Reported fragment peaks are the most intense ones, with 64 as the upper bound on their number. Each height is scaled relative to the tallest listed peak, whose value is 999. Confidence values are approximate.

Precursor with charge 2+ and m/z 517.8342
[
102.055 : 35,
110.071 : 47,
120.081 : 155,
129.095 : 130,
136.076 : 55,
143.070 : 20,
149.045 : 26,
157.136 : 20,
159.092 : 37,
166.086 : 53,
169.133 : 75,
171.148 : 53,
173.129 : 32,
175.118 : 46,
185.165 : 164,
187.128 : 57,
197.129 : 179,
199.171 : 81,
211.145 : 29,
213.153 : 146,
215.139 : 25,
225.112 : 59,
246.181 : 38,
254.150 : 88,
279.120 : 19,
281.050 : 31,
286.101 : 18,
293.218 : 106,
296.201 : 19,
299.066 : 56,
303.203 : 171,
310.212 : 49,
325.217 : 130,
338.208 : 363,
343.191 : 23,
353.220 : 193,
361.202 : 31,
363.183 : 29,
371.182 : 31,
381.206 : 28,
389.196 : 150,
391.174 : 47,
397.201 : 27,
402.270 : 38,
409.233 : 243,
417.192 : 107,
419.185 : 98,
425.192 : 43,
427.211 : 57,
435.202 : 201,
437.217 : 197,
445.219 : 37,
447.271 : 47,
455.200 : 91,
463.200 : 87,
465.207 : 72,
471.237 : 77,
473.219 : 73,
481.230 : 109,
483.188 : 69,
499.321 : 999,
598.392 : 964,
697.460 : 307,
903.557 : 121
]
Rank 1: (-17.03)-QILVVPVGVK (prob. 99%)
Chemical formula: C50H87N11O12
Cleavages seen: 6 of 9
Stretches of unproven order: Q1-L3, V9-K10
Peak identities: 197.13 a2, 246.18 y2, 254.15 int. PVG, 303.20 y3, 310.21 a3, 338.21 b3, 353.22 int. VPVG, 402.27 y4, 499.32 y5, 598.39 y6, 697.46 y7

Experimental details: The proteins underwent trypsin digestion.